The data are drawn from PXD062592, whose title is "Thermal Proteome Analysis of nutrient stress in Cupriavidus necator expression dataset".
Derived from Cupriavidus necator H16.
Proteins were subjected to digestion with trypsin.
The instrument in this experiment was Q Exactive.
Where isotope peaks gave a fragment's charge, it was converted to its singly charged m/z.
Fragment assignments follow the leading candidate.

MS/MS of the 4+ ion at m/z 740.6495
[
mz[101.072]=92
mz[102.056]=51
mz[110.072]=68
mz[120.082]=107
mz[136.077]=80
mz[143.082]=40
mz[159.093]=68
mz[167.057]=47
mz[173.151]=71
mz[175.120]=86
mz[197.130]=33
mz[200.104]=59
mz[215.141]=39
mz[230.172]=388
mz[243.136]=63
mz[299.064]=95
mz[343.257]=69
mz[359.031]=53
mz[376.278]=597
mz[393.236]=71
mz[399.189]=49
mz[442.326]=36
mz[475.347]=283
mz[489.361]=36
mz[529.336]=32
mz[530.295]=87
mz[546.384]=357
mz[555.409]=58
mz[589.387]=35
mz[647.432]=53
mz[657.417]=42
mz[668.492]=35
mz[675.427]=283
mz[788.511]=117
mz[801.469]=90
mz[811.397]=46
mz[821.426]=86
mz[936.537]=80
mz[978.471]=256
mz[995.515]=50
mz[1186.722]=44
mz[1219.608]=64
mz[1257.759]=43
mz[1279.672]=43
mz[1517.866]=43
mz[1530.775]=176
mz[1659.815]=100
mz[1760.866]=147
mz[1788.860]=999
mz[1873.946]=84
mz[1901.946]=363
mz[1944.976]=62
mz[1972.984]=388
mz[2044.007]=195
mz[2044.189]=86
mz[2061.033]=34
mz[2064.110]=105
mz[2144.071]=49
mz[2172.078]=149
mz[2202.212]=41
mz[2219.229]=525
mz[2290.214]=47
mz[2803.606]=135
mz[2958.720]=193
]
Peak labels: 376.278 (y1 +K(tmt)), 475.347 (y2 +V), 546.384 (y3 +A), 675.427 (y4 +E), 788.511 (y5 +L), 393.236 (b1 +(tmt)-Y), 530.295 (b2 +H), 978.471 (b5 +WFD), 1530.775 (b10), 1659.815 (b11 +E), 1788.860 (b12 +E), 1901.946 (b13 +L), 1972.984 (b14 +A), 2044.007 (b15 +A), 2172.078 (b16 +Q), 657.417 (y4-18), 1760.866 (a12), 1873.946 (a13), 1944.976 (a14), 2144.071 (a16), 143.082 (internal AA), 200.104 (internal AQ), 215.141 (internal EL-28), 243.136 (internal EL), 101.072 (immonium Q), 102.056 (immonium E), 110.072 (immonium H), 120.082 (immonium F), 136.077 (immonium Y), 159.093 (immonium W), 230.172 (cleaved tag)
Leading candidate: (tmt)-YHWFDIRPADEELAAQLEAVK(tmt)
Conf.: 99%
Molecular formula: C131[13C]8H209N31[15N]2O38
Monoisotopic mass: 2958.5645 Da
Precursor error: +1.5 ppm
Stretches of unproven order: W3-D5, I6-D10